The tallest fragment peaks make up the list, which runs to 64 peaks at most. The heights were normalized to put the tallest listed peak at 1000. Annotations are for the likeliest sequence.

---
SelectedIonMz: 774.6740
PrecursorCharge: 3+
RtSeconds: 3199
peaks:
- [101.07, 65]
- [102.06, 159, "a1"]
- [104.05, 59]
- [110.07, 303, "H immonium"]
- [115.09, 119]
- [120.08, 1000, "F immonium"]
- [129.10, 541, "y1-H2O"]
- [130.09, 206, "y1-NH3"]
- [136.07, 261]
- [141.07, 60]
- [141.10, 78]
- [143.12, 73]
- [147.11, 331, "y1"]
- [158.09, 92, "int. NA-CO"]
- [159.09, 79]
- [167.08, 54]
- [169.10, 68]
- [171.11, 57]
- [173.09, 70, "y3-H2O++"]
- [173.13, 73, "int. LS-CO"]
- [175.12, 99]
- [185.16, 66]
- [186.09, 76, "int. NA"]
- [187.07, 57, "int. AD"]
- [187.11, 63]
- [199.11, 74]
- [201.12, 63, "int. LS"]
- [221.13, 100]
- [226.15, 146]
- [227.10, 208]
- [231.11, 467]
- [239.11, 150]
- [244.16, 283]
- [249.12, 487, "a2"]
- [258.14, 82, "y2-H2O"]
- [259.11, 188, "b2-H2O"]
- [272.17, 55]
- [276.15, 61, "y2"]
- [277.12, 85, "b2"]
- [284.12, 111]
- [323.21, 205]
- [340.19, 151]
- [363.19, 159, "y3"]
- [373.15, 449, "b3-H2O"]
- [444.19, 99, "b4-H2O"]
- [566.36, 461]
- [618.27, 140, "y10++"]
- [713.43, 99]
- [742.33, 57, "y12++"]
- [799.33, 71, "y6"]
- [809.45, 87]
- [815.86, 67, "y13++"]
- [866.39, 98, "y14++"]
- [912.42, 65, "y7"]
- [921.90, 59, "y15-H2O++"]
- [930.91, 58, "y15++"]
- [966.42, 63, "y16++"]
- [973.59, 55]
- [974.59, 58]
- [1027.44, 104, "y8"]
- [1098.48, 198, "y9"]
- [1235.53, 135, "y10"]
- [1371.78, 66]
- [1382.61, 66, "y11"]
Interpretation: EFNAETFTFHADIC(+119.00)TLSEK
Certainty: highly likely, 85%
Modified residues: cysteinylation on C14
Chemical formula: C101H148N24O35S2
Bond coverage: 15 of 18
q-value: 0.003
Taxon: Homo sapiens
Observed mass: 2321.000 Da
Order not fixed by the main ion series: E1-F2, C14-L16

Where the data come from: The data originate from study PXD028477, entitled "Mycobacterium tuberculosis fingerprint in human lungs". Organisms in this study: Homo sapiens and Mycobacterium tuberculosis H37Rv. Recorded for this sample: material: exhaled breath condensate; extract: total protein, trypsin digest. The digestion used trypsin. The instrument in this experiment was Q Exactive HF-X.